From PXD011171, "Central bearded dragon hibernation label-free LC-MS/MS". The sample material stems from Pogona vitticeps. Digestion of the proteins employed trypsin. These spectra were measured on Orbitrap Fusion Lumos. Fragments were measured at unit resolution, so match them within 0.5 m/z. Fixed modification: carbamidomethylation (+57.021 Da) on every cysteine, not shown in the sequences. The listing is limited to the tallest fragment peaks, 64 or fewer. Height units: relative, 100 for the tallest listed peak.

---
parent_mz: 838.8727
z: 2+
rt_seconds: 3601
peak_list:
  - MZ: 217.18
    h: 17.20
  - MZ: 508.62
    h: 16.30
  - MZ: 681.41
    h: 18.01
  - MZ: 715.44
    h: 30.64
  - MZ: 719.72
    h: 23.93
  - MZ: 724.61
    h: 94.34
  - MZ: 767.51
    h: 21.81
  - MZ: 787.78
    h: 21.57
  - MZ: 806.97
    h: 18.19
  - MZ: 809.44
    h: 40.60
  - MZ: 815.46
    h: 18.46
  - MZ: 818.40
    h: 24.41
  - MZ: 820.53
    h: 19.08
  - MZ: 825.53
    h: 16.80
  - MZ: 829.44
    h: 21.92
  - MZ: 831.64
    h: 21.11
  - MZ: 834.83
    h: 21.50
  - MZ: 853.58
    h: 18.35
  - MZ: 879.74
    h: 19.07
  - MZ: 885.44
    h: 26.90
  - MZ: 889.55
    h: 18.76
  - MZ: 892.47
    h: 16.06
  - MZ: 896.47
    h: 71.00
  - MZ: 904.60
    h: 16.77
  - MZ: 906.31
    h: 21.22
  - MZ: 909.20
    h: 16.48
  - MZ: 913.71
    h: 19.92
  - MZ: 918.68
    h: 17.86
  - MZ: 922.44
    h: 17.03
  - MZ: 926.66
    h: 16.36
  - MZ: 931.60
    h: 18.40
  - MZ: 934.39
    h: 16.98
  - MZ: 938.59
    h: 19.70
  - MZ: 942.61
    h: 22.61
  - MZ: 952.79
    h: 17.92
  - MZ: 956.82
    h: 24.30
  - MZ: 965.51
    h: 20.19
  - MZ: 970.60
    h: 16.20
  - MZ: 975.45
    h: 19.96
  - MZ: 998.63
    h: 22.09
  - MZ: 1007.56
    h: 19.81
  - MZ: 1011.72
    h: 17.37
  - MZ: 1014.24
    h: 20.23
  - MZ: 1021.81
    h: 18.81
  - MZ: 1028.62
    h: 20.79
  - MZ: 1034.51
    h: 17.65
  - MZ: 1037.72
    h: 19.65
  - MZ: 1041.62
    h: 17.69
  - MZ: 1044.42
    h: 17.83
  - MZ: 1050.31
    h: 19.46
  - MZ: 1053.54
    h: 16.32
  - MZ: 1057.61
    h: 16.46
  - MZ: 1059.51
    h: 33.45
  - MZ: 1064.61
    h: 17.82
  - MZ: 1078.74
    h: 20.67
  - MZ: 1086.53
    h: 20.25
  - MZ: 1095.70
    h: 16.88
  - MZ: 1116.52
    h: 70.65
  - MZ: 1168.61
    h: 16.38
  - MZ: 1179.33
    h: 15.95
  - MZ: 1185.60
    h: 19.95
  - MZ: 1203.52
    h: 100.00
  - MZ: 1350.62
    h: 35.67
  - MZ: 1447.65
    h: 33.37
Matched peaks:
y5 681.41
y13-H2O^2 715.44
y13^2 724.61
y7 809.44
y8 896.47
y9 1059.51
y10 1116.52
y11 1203.52
y12 1350.62
y13 1447.65
Sequence: NDPFSGYSGAFNCLK
Certainty: 0.99
Also possible: -
Mods: only the fixed ones
Molecular formula: C74H105N19O24S
Monoisotopic mass: 1675.7301 Da
Mass error: +0.5 ppm
Intensity explained: 34%
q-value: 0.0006
Order not fixed by the main ion series: N1-D2, G9-A10, F11-K15